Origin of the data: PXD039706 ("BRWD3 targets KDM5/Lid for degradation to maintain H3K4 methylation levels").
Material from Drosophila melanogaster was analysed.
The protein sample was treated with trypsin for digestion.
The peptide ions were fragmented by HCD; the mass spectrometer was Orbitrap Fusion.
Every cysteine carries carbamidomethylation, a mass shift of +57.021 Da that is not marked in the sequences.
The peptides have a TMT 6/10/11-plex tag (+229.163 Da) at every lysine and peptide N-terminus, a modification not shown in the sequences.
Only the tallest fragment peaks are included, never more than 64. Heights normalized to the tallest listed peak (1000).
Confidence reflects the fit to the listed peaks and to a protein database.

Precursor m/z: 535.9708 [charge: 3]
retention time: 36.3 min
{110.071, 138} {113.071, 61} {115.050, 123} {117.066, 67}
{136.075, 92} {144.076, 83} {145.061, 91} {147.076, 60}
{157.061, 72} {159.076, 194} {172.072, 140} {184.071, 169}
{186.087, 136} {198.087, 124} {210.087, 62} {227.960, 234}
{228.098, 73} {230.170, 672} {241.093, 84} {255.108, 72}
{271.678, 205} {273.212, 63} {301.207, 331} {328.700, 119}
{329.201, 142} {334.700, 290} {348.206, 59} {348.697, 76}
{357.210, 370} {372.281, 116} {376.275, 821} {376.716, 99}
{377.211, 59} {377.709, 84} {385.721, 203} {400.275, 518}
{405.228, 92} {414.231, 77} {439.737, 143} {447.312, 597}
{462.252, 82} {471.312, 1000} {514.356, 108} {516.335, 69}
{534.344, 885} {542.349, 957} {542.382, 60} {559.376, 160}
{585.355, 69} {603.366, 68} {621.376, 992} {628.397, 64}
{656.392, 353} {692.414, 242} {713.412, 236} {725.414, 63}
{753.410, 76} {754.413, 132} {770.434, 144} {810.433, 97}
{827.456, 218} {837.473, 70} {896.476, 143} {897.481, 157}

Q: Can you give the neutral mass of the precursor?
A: 1604.891 Da [(m/z − 1.00728) × 3].

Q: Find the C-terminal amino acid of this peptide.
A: Residue: lysine (K).

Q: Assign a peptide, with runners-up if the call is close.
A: {"AVAANGGGSASSAK": "99%"}

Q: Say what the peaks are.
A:
ion	m/z
y1	376.275
y2	447.312
y3	534.344
y4	621.376
y5	692.414
b1	301.207
b2	400.275
b3	471.312
b4	542.349
b5	656.392
b6	713.412
b7	770.434
b8	827.456
y3-H2O	516.335
y4-H2O	603.366
b7-NH3	753.410
b8-NH3	810.433
b9-H2O	896.476
a1	273.212
a2	372.281
a4	514.356
a5	628.397
GG internal	115.050
GS-CO internal	117.066
NG-CO internal	144.076
GS internal	145.061
SA internal	159.076
NG internal	172.072
AN internal	186.087
tag ion	230.170
b9-H2O+i	897.481

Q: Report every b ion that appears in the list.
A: b1, b2, b3, b4, b5, b6, b7 and b8.